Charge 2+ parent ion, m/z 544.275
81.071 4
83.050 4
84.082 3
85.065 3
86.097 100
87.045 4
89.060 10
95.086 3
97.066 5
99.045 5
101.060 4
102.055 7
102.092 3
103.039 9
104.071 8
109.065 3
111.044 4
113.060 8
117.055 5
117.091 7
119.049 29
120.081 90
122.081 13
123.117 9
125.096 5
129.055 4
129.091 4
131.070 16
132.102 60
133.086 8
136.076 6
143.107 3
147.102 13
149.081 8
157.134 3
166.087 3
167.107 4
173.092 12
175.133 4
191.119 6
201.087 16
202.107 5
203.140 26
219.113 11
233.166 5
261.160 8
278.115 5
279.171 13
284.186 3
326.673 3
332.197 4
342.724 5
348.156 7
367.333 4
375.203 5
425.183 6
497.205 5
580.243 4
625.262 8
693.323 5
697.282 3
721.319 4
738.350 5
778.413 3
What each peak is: y_1 +L 132.10, y_2 +A 203.14, b_2 +AE 201.09, b_5 +YNF 625.26, b_6 +L 738.35, y_3-18 332.20, b_6-17 721.32, a_2 173.09, internal FA-28 191.12, internal FA 219.11, internal FL-28 233.17, internal FL 261.16, internal YN 278.12, internal NFL 375.20, internal YNF 425.18, immonium L/I 86.10, immonium E 102.06, immonium F 120.08, immonium Y 136.08
Peptide: AEYNFLFAL
P(correct): 0.98
Runners-up: none
Modified residues: none
Elemental formula: C54H74N10O14
Calculated monoisotopic mass: 1086.5386 Da
Intensity explained: 58%
Bond coverage: 5 of 8
Protein match: Nucleoporin NUP188 (NUP188, Q5SRE5)
Location: 1584-1592
Order not fixed by the main ion series: A1-E2, Y3-F5

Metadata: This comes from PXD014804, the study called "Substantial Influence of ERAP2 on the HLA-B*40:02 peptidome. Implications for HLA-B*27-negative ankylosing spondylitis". Source species: Homo sapiens. Sample conditions: strain: HMy2.C1R transfected with HLA-B*40:02; material: B lymphoblastoid cells; extract: HLA class I-bound peptides (W6/32 immunoaffinity, acid elution). Enzyme: none (no digestion step). Instrument and fragmentation method: Q Exactive, HCD.